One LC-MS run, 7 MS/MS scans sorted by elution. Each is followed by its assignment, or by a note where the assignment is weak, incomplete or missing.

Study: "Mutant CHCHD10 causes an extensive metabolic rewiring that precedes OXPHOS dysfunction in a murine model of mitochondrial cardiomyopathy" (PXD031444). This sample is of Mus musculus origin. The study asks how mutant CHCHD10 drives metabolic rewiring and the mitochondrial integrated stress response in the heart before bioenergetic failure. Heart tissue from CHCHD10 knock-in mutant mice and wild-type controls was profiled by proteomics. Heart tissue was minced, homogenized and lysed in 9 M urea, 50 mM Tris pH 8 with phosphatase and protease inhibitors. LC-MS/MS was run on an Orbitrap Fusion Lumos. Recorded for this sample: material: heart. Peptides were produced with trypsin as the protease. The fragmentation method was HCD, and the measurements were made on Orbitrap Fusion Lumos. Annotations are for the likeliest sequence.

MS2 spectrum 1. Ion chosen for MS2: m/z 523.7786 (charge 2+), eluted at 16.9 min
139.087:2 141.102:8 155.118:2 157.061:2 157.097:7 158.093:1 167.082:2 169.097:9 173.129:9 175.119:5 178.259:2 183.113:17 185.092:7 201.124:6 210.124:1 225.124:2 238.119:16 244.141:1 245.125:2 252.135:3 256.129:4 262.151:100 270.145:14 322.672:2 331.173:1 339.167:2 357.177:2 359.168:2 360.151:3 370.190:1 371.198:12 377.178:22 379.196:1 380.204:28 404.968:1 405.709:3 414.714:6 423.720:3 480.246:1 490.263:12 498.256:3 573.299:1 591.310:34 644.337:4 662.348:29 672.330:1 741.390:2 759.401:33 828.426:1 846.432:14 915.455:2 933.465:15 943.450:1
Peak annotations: 175.119 [y1+]; 357.177 [b3+]; 339.167 [b3-H2O+]; 157.061 [b1+]; 672.330 [b6+]; 158.093 [y1-NH3+]
Candidates:
1. [Acetyl]-NTVLDSSLR (prob. 35%)
2. another sequence or form (prob. 65%)

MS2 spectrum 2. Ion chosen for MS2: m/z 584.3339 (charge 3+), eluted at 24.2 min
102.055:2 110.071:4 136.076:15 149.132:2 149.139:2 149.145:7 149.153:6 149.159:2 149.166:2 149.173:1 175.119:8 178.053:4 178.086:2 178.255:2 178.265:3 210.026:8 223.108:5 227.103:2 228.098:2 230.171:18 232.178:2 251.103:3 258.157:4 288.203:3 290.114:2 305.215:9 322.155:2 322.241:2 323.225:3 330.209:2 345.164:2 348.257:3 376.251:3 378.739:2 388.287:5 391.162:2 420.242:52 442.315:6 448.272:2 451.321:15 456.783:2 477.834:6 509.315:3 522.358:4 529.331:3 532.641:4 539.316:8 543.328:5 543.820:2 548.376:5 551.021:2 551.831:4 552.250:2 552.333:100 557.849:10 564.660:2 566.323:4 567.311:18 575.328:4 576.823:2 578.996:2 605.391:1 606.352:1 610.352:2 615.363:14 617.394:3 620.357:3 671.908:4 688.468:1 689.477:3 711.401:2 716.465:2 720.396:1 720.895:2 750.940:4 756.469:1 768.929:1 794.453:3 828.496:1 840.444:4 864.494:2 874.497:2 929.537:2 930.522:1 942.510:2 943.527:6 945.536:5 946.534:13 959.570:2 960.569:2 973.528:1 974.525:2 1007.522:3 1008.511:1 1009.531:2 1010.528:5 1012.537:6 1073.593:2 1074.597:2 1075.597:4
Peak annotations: -
Candidates: no peptide assigned

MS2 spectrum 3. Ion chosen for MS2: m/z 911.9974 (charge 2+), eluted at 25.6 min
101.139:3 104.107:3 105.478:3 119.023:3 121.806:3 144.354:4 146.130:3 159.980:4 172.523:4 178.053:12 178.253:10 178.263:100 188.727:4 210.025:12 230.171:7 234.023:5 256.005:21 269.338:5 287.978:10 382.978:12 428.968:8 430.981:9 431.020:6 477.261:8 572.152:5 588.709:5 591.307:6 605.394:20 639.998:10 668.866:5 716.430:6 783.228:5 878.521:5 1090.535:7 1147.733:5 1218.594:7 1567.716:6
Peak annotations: 605.394 [y3+]; 477.261 [b2+]; 1218.594 [b9+]; 591.307 [b4+]
Candidates:
1. [TMTpro]-GDGGAERDRGPK[TMTpro] (prob. 35%)
2. another sequence or form (prob. 65%)

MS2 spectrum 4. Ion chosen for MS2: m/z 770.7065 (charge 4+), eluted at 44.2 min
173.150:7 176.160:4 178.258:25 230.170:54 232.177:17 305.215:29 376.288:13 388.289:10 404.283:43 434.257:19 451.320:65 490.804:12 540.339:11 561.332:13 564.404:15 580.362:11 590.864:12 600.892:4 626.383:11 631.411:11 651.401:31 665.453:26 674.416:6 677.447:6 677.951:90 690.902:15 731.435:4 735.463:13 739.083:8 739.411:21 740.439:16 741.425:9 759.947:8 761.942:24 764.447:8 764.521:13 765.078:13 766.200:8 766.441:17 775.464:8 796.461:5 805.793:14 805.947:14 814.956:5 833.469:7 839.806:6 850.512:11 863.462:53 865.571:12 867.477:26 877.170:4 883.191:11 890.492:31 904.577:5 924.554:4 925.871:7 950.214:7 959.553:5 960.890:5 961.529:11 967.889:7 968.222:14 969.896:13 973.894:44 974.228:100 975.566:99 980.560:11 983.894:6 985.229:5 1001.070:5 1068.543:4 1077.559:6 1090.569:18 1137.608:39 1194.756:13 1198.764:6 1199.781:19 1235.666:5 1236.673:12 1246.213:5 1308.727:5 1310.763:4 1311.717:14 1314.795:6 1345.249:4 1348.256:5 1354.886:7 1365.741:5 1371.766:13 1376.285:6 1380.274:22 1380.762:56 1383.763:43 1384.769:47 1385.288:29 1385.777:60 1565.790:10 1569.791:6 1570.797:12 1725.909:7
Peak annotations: -
Candidates: no confident match

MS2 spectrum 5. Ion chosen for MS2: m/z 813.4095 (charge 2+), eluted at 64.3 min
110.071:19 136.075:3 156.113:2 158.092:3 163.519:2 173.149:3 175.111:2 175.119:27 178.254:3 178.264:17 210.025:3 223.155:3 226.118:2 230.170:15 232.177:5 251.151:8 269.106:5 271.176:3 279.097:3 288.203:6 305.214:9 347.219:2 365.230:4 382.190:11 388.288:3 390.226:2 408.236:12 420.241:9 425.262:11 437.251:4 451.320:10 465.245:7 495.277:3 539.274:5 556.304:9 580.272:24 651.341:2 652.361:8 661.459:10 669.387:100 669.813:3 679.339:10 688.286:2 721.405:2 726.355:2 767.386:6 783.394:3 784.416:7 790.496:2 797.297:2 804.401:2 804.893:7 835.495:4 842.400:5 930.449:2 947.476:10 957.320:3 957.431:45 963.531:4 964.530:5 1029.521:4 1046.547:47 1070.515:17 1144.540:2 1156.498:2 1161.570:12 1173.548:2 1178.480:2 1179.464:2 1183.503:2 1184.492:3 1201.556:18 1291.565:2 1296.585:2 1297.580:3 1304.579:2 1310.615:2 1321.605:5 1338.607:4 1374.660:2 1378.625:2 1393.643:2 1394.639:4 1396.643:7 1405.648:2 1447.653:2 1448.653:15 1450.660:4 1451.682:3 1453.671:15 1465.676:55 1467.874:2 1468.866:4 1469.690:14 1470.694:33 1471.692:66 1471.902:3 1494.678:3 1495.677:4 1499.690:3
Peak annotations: 669.387 [y5+]; 1046.547 [y8+]; 957.431 [b5+]; 175.119 [y1+]; 580.272 [b2+]; 110.071 [immonium H]; 1201.556 [b7+]; 1070.515 [b6+]; 408.236 [y3-NH3+]; 1161.570 [y9+]; 382.190 [int. IMH]; 425.262 [y3+]; 679.339 [b3+]; 947.476 [y7+]; 556.304 [y4+]; 305.214 [intact tag]; 251.151 [int. HL]; 652.361 [y5-NH3+]; 784.416 [y6+]; 804.893 [precursor-NH3++]; 465.245 [b1+]; 767.386 [y6-NH3+]; 288.203 [y2+]; 842.400 [b4+]; 539.274 [y4-NH3+]; 269.106 [int. MH]; 437.251 [a1+]; 1338.607 [b8+]; 1029.521 [y8-NH3+]; 669.813 [b8++]; 223.155 [int. HL-CO]; 279.097 [int. YD]; 271.176 [y2-NH3+]; 158.092 [y1-NH3+]; 495.277 [int. IMHL]; 136.075 [immonium Y]; 1144.540 [y9-NH3+]; 1310.615 [a8+]; 726.355 [b9++]; 930.449 [y7-NH3+]; 651.341 [a3+]; 804.401 [precursor-H2O++]
Candidates:
1. [TMTpro]-C[Carbamidomethyl]DVYDIMHLR (prob. 99%)
Matched intensity: 55% | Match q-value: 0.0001 | Order taken from the database: none
Probably mixed in: [TMTpro]-DLSTIEPLK[TMTpro] (2+, m/z 812.49): 451.320 [y1+]; 661.459 [y3+]; 721.405 [b4+]; 790.496 [y4+]; 963.531 [b6+]

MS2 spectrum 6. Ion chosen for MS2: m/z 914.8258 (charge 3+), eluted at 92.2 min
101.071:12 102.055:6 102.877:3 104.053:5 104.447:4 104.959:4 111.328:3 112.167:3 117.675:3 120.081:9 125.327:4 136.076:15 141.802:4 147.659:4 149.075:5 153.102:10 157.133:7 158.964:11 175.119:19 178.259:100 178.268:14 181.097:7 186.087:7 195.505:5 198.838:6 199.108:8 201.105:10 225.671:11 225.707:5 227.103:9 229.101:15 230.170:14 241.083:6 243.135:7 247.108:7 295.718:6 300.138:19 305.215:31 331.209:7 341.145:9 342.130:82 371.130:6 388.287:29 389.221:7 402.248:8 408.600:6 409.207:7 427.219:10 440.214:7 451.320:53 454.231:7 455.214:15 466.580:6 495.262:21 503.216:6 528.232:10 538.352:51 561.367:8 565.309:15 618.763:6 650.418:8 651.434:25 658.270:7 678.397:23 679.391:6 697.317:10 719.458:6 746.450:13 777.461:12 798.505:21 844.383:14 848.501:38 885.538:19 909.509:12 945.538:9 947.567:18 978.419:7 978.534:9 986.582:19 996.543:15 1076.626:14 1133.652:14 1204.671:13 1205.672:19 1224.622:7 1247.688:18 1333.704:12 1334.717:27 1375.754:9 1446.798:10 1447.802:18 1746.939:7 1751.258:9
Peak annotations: -
Candidates: unidentified

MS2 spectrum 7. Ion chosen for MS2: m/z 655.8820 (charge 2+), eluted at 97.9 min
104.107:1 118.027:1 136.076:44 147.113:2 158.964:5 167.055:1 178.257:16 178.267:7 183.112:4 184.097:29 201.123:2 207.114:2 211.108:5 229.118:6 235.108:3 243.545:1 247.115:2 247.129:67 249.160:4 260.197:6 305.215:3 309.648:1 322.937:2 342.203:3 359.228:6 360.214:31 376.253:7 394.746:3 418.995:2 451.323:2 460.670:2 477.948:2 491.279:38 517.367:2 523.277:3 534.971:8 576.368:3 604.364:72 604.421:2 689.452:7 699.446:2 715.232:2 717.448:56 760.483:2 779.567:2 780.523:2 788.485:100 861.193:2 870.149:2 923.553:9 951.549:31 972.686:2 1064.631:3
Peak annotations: -
Candidates: no peptide assigned